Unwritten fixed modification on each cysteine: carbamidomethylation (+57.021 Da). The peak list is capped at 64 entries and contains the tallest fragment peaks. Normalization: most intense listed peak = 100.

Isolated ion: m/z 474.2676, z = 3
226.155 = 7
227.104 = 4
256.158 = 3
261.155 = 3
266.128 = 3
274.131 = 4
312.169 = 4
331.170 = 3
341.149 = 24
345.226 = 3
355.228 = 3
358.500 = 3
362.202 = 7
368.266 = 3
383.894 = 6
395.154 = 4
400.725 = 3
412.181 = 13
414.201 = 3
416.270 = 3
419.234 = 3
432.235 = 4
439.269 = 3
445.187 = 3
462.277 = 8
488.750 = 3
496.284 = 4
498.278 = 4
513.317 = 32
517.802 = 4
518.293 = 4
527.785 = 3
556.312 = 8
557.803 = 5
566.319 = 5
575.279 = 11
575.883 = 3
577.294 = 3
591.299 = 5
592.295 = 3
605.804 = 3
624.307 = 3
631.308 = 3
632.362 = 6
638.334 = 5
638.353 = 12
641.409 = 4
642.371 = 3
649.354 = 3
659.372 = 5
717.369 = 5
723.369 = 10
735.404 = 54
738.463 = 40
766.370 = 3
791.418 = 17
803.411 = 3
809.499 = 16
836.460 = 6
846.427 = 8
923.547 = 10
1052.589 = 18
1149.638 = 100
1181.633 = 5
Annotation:
| m/z | ion |
|---|---|
| 345.226 | y(3) |
| 416.270 | y(4) |
| 513.317 | y(5) |
| 641.409 | y(6) |
| 738.463 | y(7) |
| 809.499 | y(8) |
| 923.547 | y(9) |
| 462.277 | y(9)++ |
| 1052.589 | y(10) |
| 1149.638 | y(11) |
| 496.284 | y(5)-NH3 |
| 518.293 | y(10)-NH3++ |
| 566.319 | y(11)-H2O++ |
| 226.155 | internal PK |
| 227.104 | internal PE |
| 341.149 | internal PEN |
| 412.181 | internal PENA |
Possible peptides:
1. ASLPENAPKPAGLR: confident, 99%
Chemical formula: C62H105N19O19
Theoretical neutral mass: 1419.7834 Da
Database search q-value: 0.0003
Taxon: Brucella abortus

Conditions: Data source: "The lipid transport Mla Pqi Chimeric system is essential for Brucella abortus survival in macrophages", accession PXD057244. Sample from Brucella abortus. Conditions of this sample: material: cell lysate; extract: Strep-tag affinity pull-down of MpcA (MagStrep XT beads). Proteins were digested with trypsin. Instrument of acquisition: timsTOF Pro.